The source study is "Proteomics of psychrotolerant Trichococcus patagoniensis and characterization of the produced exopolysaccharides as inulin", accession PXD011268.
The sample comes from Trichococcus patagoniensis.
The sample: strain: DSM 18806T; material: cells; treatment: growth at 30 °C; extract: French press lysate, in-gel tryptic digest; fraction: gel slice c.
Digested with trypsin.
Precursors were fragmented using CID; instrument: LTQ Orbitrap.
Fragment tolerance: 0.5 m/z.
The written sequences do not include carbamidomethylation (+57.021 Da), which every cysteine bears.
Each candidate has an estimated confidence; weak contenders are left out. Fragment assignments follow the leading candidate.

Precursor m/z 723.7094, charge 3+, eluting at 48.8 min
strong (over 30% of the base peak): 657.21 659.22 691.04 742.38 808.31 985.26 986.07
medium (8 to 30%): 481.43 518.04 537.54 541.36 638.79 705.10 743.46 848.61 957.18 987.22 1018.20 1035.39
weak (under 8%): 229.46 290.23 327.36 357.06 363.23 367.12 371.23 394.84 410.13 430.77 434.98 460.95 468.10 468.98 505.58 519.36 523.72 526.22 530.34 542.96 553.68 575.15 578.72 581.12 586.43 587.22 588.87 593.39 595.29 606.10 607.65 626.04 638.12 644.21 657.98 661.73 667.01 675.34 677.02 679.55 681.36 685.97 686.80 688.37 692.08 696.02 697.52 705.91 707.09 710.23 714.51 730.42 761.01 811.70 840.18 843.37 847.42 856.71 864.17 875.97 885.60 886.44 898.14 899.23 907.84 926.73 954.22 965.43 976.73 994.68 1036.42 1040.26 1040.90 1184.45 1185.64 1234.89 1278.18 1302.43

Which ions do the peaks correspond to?
y13^2 at 742.38, y14^2 at 808.31, y18^2 at 985.26, y18^3 at 657.21, y19^2 at 1035.39, y19^3 at 691.04, y12-H2O^2 at 705.10

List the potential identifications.
VTGPSLMGEIFNISAEKGYR
Confidence in the match: strong, 90%
Also possible: none